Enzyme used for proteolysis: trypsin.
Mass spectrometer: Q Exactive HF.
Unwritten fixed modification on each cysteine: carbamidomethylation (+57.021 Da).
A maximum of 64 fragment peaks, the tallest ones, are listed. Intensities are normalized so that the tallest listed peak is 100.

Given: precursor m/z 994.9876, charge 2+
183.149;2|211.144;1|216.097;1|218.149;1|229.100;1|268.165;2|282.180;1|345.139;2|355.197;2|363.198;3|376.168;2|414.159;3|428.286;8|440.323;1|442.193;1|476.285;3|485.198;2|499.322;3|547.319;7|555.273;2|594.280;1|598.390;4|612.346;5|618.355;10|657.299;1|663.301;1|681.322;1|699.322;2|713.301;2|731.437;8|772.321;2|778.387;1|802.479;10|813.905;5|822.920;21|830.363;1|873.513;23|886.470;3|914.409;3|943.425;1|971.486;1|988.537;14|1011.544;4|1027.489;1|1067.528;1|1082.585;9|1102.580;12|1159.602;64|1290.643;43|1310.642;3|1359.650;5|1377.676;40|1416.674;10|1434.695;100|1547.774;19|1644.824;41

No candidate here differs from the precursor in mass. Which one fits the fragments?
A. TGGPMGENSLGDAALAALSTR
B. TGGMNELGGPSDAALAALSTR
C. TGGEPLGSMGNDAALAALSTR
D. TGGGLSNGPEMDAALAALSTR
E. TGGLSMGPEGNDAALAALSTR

The answer is C, TGGEPLGSMGNDAALAALSTR.

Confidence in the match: very strong
Peak annotations:
- 363.198: y3
- 476.285: y4
- 547.319: y5
- 618.355: y6
- 731.437: y7
- 802.479: y8
- 873.513: y9
- 988.537: y10
- 1102.580: y11
- 1159.602: y12
- 1290.643: y13
- 1377.676: y14
- 1434.695: y15
- 1547.774: y16
- 1644.824: y17
- 822.920: y17++
- 216.097: b3
- 345.139: b4
- 442.193: b5
- 555.273: b6
- 699.322: b8
- 830.363: b9
- 1359.650: y14-H2O
- 1416.674: y15-H2O
- 813.905: y17-H2O++
- 594.280: b7-H2O
- 681.322: b8-H2O
- 183.149: int(PL-CO)
- 211.144: int(PL)
- 268.165: int(PLG)
- 355.197: int(PLGS)